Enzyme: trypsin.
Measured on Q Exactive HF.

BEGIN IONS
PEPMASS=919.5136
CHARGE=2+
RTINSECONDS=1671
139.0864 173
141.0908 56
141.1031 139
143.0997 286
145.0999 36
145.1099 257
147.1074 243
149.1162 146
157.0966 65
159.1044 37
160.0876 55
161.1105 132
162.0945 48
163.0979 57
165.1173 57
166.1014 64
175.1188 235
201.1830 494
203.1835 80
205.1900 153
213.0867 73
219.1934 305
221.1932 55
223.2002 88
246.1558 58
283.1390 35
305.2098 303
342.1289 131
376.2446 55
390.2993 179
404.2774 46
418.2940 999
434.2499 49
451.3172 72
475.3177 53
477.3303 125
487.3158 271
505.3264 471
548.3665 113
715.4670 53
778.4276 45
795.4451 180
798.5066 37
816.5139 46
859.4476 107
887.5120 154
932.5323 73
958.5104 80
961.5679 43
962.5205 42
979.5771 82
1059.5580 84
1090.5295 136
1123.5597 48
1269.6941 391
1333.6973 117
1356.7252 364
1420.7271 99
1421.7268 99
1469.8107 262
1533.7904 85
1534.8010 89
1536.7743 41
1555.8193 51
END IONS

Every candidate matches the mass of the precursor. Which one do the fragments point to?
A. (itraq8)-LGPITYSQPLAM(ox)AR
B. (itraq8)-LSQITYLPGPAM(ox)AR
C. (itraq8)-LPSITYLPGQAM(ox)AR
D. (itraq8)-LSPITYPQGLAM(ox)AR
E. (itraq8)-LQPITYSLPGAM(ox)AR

D, which is (itraq8)-LSPITYPQGLAM(ox)AR. The counts of b and y ions that match are 5 for A, 6 for B, 9 for C, 11 for D and 4 for E.

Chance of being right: 99%
Matched peaks: b1 = 418.2940, b2 = 505.3264, y12-64 = 1269.6941, y13-64 = 1356.7252, b2-18 = 487.3158, y1 = 175.1188, y8-64 = 795.4451, a1 = 390.2993, precursor-64^2+ = 887.5120, a2 = 477.3303, y12 = 1333.6973, y8 = 859.4476, y13 iso1 = 1421.7268, y13 = 1420.7271, y10-64 = 1059.5580, b6 = 979.5771, y9-64 = 958.5104, y2 = 246.1558, b4 = 715.4670, y10 = 1123.5597, b5 = 816.5139, b6-18 = 961.5679, b5-18 = 798.5066, internal-PQG = 283.1390